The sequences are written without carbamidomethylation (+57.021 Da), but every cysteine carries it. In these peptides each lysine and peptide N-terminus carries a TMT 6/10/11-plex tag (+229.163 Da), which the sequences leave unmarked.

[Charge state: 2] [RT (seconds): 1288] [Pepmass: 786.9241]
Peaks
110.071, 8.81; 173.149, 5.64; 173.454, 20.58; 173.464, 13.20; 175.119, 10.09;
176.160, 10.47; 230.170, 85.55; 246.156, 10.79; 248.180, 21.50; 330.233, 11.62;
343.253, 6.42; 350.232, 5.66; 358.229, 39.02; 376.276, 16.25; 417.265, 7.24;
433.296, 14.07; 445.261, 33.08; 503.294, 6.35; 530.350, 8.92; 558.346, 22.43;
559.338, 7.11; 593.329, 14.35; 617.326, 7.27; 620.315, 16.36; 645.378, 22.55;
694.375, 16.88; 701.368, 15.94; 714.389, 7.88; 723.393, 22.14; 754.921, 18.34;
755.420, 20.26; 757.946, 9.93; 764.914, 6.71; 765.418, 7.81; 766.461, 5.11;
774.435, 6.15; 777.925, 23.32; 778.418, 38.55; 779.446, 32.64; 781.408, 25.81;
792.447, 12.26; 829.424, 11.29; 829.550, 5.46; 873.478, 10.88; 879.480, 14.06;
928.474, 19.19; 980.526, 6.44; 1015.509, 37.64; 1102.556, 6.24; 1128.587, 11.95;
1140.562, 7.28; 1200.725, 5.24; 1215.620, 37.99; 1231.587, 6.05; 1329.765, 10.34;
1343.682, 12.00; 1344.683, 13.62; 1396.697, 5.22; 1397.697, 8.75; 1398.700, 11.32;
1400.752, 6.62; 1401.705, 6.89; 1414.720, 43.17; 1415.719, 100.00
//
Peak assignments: y1 +K at 376.276, y2 +G at 433.296, y3 +C at 593.329, y4 +T at 694.375, y5 +S at 781.408, y6 +F at 928.474, y7 +S at 1015.509, y8 +L at 1128.587, y9 +S at 1215.620, b1 +Q at 358.229, b2 +S at 445.261, b3 +L at 558.346, b4 +S at 645.378, b5 +F at 792.447, b6 +S at 879.480, b7 +T at 980.526, b8 +C at 1140.562, b5-H2O at 774.435, a1 at 330.233, a2 at 417.265, a3 at 530.350, precursor-H2O++ at 777.925, precursor-NH3++ at 778.418, intact tag at 230.170
Rank 1: QSLSFSTCGK
Confidence in the match: 99%
Close rivals: nothing close
PTMs: only the fixed ones; Chemical formula: C62[13C]8H115N15[15N]2O21S; Calculated mass: 1571.8383 Da; Explained intensity: 49%; Bond coverage: 9 of 9; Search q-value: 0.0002; Source protein: Elongator complex protein 1 (ELP1, O95163); Taxon: Homo sapiens; Precursor neutral mass: 1571.834 Da

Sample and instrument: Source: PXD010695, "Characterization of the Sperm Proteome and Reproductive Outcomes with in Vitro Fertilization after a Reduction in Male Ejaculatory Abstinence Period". Taxon: Homo sapiens. Sample conditions: material: sperm from semen; clinical group: normal. The protease used was trypsin. Spectra were recorded on Orbitrap Fusion using HCD fragmentation.